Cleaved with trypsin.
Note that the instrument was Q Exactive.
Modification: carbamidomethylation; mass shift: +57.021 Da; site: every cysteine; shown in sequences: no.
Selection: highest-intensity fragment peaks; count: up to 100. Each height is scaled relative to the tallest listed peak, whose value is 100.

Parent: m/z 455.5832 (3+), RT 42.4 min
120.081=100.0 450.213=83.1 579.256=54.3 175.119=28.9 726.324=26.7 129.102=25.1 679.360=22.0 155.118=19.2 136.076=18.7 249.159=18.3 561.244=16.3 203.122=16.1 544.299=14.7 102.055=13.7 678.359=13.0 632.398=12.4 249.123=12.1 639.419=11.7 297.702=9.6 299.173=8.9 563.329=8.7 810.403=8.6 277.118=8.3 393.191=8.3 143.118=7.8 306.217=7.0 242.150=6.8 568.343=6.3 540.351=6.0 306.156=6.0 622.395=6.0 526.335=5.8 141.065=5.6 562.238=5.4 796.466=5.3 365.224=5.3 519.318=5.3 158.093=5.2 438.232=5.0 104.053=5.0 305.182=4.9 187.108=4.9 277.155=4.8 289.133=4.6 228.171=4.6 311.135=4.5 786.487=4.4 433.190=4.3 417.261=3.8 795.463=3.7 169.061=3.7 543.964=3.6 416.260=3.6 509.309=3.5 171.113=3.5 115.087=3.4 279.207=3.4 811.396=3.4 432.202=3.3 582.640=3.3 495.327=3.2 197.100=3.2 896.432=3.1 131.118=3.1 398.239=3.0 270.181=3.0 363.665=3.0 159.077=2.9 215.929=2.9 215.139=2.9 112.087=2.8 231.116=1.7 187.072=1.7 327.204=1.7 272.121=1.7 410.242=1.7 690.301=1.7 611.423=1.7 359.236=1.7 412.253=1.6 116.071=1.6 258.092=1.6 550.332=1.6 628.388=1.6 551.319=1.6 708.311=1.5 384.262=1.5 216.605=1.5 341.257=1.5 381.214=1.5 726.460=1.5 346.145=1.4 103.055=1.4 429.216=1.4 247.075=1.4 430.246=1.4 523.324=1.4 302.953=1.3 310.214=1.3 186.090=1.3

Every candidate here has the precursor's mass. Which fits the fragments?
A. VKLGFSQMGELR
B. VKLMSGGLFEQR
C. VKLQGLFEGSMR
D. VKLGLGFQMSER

C.

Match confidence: 98%
Labelled peaks: {"102.055": "Imm-E", "104.053": "Imm-M", "112.087": "Imm-R-NH3", "120.081": "Imm-F", "143.118": "int. GL-CO", "158.093": "y1-NH3", "159.077": "int. EG-CO", "169.061": "int. EG-H2O", "171.113": "int. GL", "175.119": "y1", "187.072": "int. EG", "197.100": "y3^2", "216.605": "y4-H2O^2", "228.171": "b2", "242.150": "int. LQ", "249.123": "int. FE-CO", "277.118": "int. FE", "289.133": "y2-NH3", "299.173": "int. LQG", "306.156": "y2", "341.257": "b3", "363.665": "y6^2", "393.191": "y3", "412.253": "int. LQGL", "432.202": "y4-H2O", "433.190": "y4-NH3", "450.213": "y4", "509.309": "b5-NH3", "526.335": "b5", "561.244": "y5-H2O", "579.256": "y5", "611.423": "a6", "622.395": "b6-NH3", "639.419": "b6", "708.311": "y6-H2O", "726.324": "y6", "786.487": "b7", "896.432": "y8"}